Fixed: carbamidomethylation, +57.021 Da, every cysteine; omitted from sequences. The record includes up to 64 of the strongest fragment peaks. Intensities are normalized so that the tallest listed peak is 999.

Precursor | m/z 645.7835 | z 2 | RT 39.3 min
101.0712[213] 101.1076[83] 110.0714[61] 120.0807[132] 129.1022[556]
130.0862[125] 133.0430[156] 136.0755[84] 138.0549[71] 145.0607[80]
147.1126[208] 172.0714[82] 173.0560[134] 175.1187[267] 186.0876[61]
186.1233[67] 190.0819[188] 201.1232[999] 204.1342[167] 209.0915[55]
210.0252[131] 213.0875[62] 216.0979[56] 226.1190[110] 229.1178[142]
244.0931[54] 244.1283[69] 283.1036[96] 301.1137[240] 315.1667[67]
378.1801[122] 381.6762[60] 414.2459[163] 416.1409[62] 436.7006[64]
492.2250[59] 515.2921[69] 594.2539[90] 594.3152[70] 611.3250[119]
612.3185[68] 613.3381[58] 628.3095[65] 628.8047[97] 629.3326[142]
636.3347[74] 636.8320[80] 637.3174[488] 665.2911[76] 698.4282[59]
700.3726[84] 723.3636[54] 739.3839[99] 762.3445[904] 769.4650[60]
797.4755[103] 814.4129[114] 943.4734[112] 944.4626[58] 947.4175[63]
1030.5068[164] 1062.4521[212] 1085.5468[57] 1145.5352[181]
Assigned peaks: 101.0712 -> Q immonium | 101.1076 -> K immonium | 129.1022 -> y1-18 | 130.0862 -> y1-17 | 133.0430 -> C(cam) immonium | 147.1126 -> y1 | 201.1232 -> a2 | 229.1178 -> b2 | 301.1137 -> int(N[+0.9840]GQ) | 378.1801 -> y3 | 381.6762 -> y7^2 | 436.7006 -> y8-18^2 | 594.2539 -> y5 | 665.2911 -> y6 | 762.3445 -> y7 | 947.4175 -> y9 | 1062.4521 -> y10
Putative IDs:
  DIN[+0.9840]GQPASECAK (prob. 98%)
Molecular formula: C51H83N15O22S | Calculated monoisotopic mass: 1289.5558 Da | Intensity explained: 47% | Source protein: A disintegrin and metalloproteinase with thrombospondin motifs 1 (ADAMTS1, Q9UHI8) | Location: 883-894 | Residues whose order the peaks leave open: D1-I2, G4-Q5, S8-E9, C10-A11

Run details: Material from Homo sapiens was analysed. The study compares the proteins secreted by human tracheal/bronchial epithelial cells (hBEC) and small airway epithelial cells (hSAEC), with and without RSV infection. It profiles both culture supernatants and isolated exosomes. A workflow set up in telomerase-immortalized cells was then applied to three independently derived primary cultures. Digestion: trypsin. Ion dissociation was performed by HCD.